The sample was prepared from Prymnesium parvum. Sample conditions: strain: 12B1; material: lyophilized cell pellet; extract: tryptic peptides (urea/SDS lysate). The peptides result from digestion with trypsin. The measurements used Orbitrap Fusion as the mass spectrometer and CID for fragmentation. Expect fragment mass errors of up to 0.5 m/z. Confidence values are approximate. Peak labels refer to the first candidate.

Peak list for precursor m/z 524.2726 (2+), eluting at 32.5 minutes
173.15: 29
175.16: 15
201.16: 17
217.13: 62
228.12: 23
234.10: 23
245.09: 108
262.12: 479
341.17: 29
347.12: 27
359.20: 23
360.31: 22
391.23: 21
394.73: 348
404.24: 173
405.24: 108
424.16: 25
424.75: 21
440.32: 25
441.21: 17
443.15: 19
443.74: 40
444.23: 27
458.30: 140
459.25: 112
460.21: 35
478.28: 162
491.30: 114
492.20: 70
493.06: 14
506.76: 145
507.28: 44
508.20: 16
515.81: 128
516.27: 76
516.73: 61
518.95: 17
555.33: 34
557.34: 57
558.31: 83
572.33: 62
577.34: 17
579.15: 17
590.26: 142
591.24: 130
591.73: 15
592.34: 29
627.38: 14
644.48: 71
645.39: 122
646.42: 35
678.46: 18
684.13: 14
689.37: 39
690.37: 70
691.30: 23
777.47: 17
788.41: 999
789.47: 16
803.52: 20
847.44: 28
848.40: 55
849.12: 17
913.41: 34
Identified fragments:
a(9) 788.41
y(4) 404.24
y(6) 590.26
b(5) 458.30
y(5) 491.30
b(7) 644.48
y(6)-H2O 572.33
b(6) 557.34
y(7) 689.37
b(4)-H2O 341.17
y(3) 347.12
b(5)-H2O 440.32
b(4) 359.20
b(3)-H2O 228.12
y(1) 175.16
Peptide: GSTLVVSGDGR (confidence 65%); GSTIVVSGDGR (confidence 35%)
These differ only by I and L, which have the same mass.
Observed mass: 1046.531 Da